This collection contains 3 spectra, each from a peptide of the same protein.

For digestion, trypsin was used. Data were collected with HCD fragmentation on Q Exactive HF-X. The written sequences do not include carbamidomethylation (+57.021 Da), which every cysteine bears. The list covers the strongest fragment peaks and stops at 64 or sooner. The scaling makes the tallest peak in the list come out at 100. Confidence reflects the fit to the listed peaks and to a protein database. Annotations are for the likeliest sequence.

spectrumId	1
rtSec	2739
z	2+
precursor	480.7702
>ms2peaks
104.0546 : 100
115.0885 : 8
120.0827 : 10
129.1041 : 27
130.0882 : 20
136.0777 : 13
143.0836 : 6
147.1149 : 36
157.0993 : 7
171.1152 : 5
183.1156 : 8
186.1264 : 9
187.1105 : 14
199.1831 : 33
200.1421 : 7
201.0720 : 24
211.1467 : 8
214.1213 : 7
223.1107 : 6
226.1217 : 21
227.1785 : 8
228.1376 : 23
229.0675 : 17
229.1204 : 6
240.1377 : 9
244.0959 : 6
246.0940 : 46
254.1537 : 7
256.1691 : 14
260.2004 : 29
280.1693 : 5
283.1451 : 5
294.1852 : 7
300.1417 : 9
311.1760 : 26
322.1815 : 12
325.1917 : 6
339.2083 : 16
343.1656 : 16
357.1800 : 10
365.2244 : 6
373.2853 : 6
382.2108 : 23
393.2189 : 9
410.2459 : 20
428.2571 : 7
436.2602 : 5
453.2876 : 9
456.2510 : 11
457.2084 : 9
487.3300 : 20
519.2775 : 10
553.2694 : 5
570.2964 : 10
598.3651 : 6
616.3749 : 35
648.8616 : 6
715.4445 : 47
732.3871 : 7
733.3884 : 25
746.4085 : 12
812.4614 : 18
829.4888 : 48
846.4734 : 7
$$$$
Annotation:
147.1149,y1
260.2004,y2
373.2853,y3
487.3300,y4
616.3749,y5
715.4445,y6
829.4888,y7
246.0940,b2
129.1041,y1-18
130.0882,y1-17
598.3651,y5-18
812.4614,y7-17
229.0675,b2-17
186.1264,internal-NV-28
199.1831,internal-II-28
200.1421,internal-NI-28
214.1213,internal-NV
227.1785,internal-II
228.1376,internal-NI
229.1204,internal-VE
244.0959,internal-EN
343.1656,internal-NVE
357.1800,internal-ENI
456.2510,internal-VENI
457.2084,internal-NVEN
104.0546,Imm-M
Candidates:
#1 MNVENIIK (99%)

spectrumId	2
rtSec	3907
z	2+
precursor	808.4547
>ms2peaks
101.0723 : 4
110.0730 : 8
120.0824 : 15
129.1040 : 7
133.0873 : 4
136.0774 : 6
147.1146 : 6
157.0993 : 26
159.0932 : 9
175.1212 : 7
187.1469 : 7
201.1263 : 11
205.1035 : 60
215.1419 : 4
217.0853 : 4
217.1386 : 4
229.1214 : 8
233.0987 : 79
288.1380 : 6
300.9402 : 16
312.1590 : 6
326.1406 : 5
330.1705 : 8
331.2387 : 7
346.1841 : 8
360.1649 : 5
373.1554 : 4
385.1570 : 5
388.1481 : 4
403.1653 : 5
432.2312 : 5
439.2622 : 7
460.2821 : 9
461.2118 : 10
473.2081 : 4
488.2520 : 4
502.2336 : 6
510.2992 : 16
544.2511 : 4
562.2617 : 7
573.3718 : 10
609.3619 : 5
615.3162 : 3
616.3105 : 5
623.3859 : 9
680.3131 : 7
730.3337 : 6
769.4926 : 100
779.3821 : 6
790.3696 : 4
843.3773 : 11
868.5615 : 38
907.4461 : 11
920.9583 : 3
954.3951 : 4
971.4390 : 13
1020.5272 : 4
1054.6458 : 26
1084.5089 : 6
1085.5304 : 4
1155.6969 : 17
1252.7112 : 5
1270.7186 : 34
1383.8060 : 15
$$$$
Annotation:
147.1146,y1
331.2387,y3
460.2821,y4
573.3718,y5
769.4926,y7
868.5615,y8
1054.6458,y9
1155.6969,y10
1270.7186,y11
1383.8060,y12
233.0987,b2
346.1841,b3
461.2118,b4
562.2617,b5
129.1040,y1-18
1252.7112,y11-18
544.2511,b5-18
730.3337,b6-18
205.1035,a2
201.1263,internal-ID-28
217.0853,internal-DT
229.1214,internal-ID
288.1380,internal-TW
312.1590,internal-IDT-18
330.1705,internal-IDT
360.1649,internal-MID
385.1570,internal-DTW-18
403.1653,internal-DTW
439.2622,internal-PVIE
502.2336,internal-DTWV
510.2992,internal-PVIEA
623.3859,internal-PVIEAI
159.0932,Imm-W
Candidates:
#1 TMIDTWVPVIEAIK (99%)

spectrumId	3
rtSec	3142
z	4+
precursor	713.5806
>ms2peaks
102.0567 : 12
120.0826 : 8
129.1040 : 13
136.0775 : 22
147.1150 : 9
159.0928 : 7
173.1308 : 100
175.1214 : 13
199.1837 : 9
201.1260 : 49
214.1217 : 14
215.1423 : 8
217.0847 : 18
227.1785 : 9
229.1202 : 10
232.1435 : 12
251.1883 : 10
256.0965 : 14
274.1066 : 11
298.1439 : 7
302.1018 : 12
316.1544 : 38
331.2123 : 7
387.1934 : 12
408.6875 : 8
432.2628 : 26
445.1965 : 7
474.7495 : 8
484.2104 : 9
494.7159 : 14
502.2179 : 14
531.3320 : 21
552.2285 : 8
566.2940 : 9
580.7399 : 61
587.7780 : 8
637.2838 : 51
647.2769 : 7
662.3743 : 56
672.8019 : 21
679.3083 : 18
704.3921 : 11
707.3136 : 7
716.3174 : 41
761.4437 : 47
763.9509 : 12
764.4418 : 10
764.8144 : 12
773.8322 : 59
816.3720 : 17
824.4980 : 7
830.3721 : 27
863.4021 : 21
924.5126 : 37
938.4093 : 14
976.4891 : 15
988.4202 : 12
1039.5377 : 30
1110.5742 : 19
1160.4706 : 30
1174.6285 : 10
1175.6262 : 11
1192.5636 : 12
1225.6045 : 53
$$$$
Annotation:
175.1214,y1
679.3083,y6
816.3720,y7
408.6875,y7^2
988.4202,y9
494.7159,y9^2
552.2285,y10^2
1160.4706,y11
580.7399,y11^2
637.2838,y12^2
672.8019,y13^2
716.3174,y14^2
773.8322,y15^2
830.3721,y16^2
938.4093,y18^2
214.1217,b2
863.4021,b7
976.4891,b8
1192.5636,b10
707.3136,y14-18^2
587.7780,b10-18^2
256.0965,internal-DSA-18
274.1066,internal-DSA
445.1965,internal-SELD
102.0567,Imm-E
136.0775,Imm-Y
Candidates:
#1 VNENKDYLSELDSAIGDGDHGMNMAR (99%)
Probably mixed in: SIDADYVMVTVGR (2+, m/z 713.37): b2 201.1260, y2 232.1435, b3 316.1544, y3 331.2123, b4 387.1934, y4 432.2628, b5 502.2179, y5 531.3320, y6 662.3743, y7 761.4437, y8 924.5126, y9 1039.5377, y10 1110.5742, y11 1225.6045

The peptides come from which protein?
phosphoenolpyruvate--glycerone phosphotransferase (dhaL, A0AAW9K7H3, Carnobacterium maltaromaticum).

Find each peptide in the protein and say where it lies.
MNVENIIK (1-8), VNENKDYLSELDSAIGDGDHGMNMAR (17-42), TMIDTWVPVIEAIK (122-135).

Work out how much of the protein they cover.
48 of the 194 residues, or 25%.